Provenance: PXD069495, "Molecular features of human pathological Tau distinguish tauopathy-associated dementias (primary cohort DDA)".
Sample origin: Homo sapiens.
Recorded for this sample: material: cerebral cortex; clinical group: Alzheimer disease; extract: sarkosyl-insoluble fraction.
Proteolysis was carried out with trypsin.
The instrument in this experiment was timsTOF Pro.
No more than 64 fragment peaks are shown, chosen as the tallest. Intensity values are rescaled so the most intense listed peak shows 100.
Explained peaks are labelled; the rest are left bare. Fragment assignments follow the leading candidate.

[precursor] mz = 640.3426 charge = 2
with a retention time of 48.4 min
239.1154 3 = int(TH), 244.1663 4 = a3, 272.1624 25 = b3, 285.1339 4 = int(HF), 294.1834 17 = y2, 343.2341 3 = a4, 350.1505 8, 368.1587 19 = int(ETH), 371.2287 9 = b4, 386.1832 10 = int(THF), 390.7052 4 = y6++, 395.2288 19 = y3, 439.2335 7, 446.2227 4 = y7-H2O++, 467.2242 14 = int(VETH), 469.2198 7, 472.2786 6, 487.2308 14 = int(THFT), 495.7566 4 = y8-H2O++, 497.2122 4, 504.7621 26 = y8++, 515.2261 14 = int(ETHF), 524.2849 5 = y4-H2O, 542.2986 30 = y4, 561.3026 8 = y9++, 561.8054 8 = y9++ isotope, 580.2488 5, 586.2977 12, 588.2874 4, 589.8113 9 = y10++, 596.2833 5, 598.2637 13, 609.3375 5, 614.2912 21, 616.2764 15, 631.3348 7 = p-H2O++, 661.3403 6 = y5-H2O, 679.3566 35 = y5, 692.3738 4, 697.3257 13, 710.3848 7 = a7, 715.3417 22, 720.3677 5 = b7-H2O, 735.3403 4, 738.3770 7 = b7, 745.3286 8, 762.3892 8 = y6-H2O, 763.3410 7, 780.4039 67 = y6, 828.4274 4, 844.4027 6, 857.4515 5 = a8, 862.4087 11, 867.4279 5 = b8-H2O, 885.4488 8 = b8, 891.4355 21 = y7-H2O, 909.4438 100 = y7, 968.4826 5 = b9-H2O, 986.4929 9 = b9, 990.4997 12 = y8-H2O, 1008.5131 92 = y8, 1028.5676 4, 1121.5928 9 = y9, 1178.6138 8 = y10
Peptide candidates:
1) TGIVETHFTFK (99%)
Formula: C60H90N14O17
Monoisotopic mass: 1278.6608 Da
Explained intensity: 77%
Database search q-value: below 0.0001